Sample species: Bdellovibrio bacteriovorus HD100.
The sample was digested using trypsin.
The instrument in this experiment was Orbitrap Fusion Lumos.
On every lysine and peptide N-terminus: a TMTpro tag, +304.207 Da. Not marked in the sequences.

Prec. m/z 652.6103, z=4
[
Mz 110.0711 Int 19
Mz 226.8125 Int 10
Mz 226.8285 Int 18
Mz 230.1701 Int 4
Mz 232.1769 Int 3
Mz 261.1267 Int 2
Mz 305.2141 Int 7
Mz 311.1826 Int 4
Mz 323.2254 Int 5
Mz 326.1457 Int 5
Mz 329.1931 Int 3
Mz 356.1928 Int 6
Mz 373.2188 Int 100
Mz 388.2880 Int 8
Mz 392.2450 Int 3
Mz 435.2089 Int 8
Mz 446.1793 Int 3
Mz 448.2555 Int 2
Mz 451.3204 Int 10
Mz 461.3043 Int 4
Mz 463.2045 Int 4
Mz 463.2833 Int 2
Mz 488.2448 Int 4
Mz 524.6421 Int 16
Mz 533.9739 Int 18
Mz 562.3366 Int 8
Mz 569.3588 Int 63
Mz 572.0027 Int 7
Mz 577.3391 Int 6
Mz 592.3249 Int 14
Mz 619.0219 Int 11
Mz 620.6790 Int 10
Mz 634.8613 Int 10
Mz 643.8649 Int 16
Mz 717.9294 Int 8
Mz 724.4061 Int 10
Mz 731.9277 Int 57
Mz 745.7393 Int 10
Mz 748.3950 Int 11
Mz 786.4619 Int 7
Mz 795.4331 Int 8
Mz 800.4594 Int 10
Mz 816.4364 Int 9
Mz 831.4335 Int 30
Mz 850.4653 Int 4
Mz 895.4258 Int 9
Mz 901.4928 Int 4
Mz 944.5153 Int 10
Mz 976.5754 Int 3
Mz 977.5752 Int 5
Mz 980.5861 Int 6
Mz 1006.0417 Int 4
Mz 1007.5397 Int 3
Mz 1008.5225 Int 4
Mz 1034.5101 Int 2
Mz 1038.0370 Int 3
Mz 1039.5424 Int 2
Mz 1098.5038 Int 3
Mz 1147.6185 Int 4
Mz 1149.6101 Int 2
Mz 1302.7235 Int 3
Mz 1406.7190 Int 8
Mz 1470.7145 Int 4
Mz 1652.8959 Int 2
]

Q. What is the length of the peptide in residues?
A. A total of 18 residues.

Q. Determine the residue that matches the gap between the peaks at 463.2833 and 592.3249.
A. The match is glutamate (E): gap 129.0416, residue mass 129.0426.

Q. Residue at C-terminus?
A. R, arginine.

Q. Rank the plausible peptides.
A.
1. SAELKPGGNHIM(ox)LFDPTR	very strong, 99%

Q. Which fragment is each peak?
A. 373.22 -> y3, 488.24 -> y4, 748.40 -> y6, 895.43 -> y7, 1008.52 -> y8, 1470.71 -> y13, 392.25 -> b1, 463.28 -> b2, 592.32 -> b3, 569.36 -> b5^2+, 731.93 -> b9^2+, 800.46 -> b10^2+, 533.97 -> b10^3+, 620.68 -> b12^3+, 745.74 -> b15^3+, 356.19 -> y3-17, 831.43 -> y7-64, 944.52 -> y8-64, 1406.72 -> y13-64, 261.13 -> int. IM(ox), 326.15 -> int. PGGN, 463.20 -> int. PGGNH, 110.07 -> immonium H, 305.21 -> tag ion

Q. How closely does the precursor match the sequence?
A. The expected m/z is 652.6107, making the error -0.6 ppm.

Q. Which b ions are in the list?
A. b1, b2, b3, b5, b9, b10, b12 and b15.

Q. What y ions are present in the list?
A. y3, y4, y6, y7, y8 and y13.

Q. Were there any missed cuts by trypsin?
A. No missed sites.